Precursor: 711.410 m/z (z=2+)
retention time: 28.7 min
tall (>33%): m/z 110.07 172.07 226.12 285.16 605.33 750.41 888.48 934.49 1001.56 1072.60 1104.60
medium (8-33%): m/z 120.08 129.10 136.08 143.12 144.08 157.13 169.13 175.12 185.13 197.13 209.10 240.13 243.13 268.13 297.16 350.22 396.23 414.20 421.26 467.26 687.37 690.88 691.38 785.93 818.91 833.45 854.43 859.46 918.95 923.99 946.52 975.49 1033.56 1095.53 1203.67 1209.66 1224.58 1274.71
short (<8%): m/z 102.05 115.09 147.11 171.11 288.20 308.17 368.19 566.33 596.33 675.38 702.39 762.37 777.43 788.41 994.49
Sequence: IVHALTAELGELR, high
Mods: none; Calculated monoisotopic mass: 1420.8038 Da; Backbone bonds with an ion: 6 of 12; Species: Akkermansia muciniphila
Interpreted peaks:
102.05: immonium E
110.07: immonium H
175.12: y1
288.20: y2
308.17: int VHA
350.22: b3
421.26: b4
596.33: y11-H2O 2+
605.33: y11 2+
888.48: y8
1001.56: y9
1072.60: y10
1209.66: y11
Probable co-eluting peptide: NGLEFAPQAVAVTGTGSRLDK [z=3] - y1 147.11, b2 172.07, b3 285.16, b4 414.20, y6 675.38, y8 833.45, y9 934.49, y10 1033.56, y11 1104.60, y12 1203.67, y13 1274.71

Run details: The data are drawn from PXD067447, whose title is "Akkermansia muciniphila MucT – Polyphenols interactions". The sample was prepared from Akkermansia muciniphila ATCC BAA-835. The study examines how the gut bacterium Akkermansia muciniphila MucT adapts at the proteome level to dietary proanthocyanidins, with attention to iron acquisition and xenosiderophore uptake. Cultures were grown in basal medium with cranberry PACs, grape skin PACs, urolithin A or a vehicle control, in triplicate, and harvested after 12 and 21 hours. Conditions of this sample: strain: MucT (ATCC BAA-835); material: cells; medium: basal medium; treatment: vehicle control; time: 21 h. Enzymatic digestion was performed using trypsin. Run on Orbitrap Exploris 480, fragmented with HCD.